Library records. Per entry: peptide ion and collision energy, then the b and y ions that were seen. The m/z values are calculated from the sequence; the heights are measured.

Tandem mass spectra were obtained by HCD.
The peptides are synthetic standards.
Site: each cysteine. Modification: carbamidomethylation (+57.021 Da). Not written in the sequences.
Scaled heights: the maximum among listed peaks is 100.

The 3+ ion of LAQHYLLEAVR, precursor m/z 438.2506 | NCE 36
175.119	56	y1
274.187	13	y2
313.187	2	b3
345.224	62	y3
450.246	4	b4
474.267	100	y4
587.351	45	y5
613.309	27	b5
700.435	8	y6
726.393	11	b6

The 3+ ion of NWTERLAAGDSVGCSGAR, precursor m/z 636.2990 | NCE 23
175.119	1	y1
246.156	1	y2
275.624	1	y5++
301.130	21	b2
303.178	3	y3
304.134	1	y6++
353.669	6	y7++
390.210	7	y4
397.185	4	y8++
400.706	1	b6++
402.177	1	b3
436.225	8	b7++
454.698	1	y9++
471.743	6	b8++
483.209	4	y10++
500.254	1	b9++
518.727	6	y11++
550.240	14	y5
557.767	11	b10++
601.283	23	b11++
607.262	100	y6
650.818	8	b12++
679.328	6	b13++
687.321	1	b5
688.839	3	y14++
706.330	15	y7
753.360	11	y15++
793.362	11	y8
800.405	3	b6
803.884	89	y16++
871.442	9	b7
896.923	4	y17++
908.389	6	y9
942.479	6	b8
965.411	11	y10
999.501	4	b9
1036.448	7	y11
1114.528	5	b10
1201.560	6	b11
1300.628	1	b12

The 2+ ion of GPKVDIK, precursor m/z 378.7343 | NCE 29
147.113	90	y1
155.081	26	b2
260.197	100	y2
283.176	23	b3
350.224	7	y6++
375.224	9	y3
382.245	18	b4
497.272	84	b5
602.387	21	y5
610.356	9	b6

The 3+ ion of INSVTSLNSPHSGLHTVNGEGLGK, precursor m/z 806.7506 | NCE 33
147.113	20	y1
159.113	20	y3++
204.134	34	y2
228.134	100	b2
315.166	72	b3
317.218	11	y3
374.240	52	y4
515.282	11	b5
560.304	36	y6
674.347	40	y7
703.363	11	y14++
751.889	56	y15++
773.415	13	y8
795.405	30	y16++
852.427	47	y17++
874.463	30	y9
908.969	32	y18++
952.485	48	y19++
1003.008	82	y20++
1011.522	27	y10
1052.543	15	y21++
1096.059	30	y22++
1181.627	18	y12
1268.659	17	y13
1405.718	12	y14
1502.771	22	y15